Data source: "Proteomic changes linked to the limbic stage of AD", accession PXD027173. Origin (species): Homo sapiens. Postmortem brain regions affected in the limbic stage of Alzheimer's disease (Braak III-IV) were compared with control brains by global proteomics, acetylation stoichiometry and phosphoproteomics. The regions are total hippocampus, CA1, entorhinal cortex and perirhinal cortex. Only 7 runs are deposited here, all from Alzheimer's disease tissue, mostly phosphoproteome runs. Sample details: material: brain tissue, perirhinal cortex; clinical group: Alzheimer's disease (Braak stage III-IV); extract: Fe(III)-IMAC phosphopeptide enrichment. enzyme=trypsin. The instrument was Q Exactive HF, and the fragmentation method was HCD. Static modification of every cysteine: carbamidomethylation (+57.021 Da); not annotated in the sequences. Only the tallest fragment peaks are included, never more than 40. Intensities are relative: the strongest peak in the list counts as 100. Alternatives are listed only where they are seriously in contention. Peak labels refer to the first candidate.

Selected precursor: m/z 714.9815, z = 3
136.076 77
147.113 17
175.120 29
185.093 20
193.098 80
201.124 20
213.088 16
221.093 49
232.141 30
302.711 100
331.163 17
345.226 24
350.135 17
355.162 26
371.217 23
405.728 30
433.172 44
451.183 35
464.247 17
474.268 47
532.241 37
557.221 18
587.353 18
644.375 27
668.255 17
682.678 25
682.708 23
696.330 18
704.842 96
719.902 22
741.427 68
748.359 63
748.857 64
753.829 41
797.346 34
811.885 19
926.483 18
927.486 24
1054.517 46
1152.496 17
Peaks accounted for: 136.076 is imm(Y), 175.120 is y1, 185.093 is internal SP, 193.098 is a2, 201.124 is internal TV, 221.093 is b2, 232.141 is y2, 345.226 is y3, 350.135 is b3, 355.162 is internal PEQ, 371.217 is y7²⁺, 405.728 is y8-H3PO4²⁺, 433.172 is b4-H2O, 451.183 is b4, 474.268 is y4, 532.241 is b5-H2O, 587.353 is y5, 644.375 is y6, 704.842 is y13-H3PO4²⁺, 741.427 is y7, 748.359 is y14-H3PO4²⁺, 748.857 is y14-H3PO4²⁺+i, 753.829 is y13²⁺, 797.346 is y14²⁺, 1054.517 is y10-H3PO4, 1152.496 is y10
Top candidate: GYETVSPEQDES[Phospho]PGLELGR 99%
PTMs: phosphorylation on S12
Calculated monoisotopic mass: 2141.9154 Da
Mass error: +3.4 ppm
Bonds covered: 13 of 18
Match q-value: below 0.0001
Protein's organism: Homo sapiens
Measured neutral mass: 2141.923 Da